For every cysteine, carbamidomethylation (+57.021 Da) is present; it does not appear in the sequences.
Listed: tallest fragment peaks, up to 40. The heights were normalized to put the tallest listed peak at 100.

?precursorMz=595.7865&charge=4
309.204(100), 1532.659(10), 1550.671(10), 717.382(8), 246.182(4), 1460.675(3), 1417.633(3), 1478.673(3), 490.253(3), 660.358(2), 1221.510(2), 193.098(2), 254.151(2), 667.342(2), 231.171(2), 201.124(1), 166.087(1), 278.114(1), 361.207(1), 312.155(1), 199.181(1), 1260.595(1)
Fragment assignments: 246.182 y2 +VK; 361.207 y3 +D; 490.253 y4 +E; 660.358 y6 +GL; 717.382 y7 +G; 1260.595 y11; 1550.671 b13; 312.155 b3-H2O; 1417.633 b12-H2O; 1532.659 b13-H2O
Candidate sequences: {"ETVVEVPQVTWEDIGGLEDVK, carrying a calcium ion in place of two protons (+37.947 Da) at an undetermined site": 0.40}

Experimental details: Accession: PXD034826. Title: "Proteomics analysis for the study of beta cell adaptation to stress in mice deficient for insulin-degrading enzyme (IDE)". Taxon: Mus musculus. Sample conditions: strain: NOD; material: pancreatic islets. Digestion was done with trypsin. These spectra were measured on timsTOF. Processing: isotope clusters collapsed and converted to charge 1; other peaks left as measured.